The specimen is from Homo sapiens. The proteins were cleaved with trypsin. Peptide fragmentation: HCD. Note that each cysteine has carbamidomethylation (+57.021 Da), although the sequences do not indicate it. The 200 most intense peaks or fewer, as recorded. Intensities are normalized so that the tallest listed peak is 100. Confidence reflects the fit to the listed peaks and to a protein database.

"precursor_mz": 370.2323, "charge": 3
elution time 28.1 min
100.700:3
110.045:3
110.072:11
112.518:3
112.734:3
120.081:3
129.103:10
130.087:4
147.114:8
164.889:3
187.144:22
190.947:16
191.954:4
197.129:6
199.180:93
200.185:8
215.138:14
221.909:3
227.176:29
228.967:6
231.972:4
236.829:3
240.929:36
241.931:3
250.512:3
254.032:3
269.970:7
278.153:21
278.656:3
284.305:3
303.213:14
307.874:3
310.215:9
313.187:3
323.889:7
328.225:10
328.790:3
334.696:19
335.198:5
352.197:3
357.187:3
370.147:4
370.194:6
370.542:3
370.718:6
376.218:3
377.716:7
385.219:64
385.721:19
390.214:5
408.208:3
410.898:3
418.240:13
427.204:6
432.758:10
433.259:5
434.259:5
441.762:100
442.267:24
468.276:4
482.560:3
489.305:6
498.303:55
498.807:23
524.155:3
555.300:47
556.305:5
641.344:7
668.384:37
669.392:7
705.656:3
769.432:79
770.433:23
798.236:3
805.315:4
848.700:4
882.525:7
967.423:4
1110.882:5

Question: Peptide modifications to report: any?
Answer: The answer is no.

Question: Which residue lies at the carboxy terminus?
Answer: That is lysine (K).

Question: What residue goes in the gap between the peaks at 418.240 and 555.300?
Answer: For a gap of 137.060, the match is histidine (H), with residue mass 137.059.

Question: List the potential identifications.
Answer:
1. LLITIHDRK (99%)

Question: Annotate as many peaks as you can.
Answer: 147.11: y1 | 303.21: y2 | 418.24: y3 | 555.30: y4 | 278.15: y4^2+ | 668.38: y5 | 334.70: y5^2+ | 769.43: y6 | 385.22: y6^2+ | 441.76: y7^2+ | 498.30: y8^2+ | 227.18: b2 | 129.10: y1-H2O | 130.09: y1-NH3 | 376.22: y6-H2O^2+ | 432.76: y7-H2O^2+ | 199.18: a2 | 187.14: IT-CO internal | 197.13: IT-H2O internal | 215.14: IT internal | 310.22: LIT-H2O internal | 328.23: LIT internal | 352.20: TIH internal | 110.07: imm H | 200.19: a2 isotope | 278.66: y4^2+ isotope | 335.20: y5^2+ isotope | 385.72: y6^2+ isotope | 433.26: y7-H2O^2+ isotope | 442.27: y7^2+ isotope | 498.81: y8^2+ isotope | 556.31: y4 isotope | 669.39: y5 isotope | 770.43: y6 isotope

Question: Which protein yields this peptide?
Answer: Integrin beta-3 (ITGB3, P05106), residues 743 to 751.

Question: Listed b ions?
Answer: b2.

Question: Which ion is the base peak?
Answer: Peak at m/z 441.762, assigned y7^2+: the last 7 residues (ITIHDRK), charge 2+.

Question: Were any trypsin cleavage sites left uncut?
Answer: 1 missed, following R8.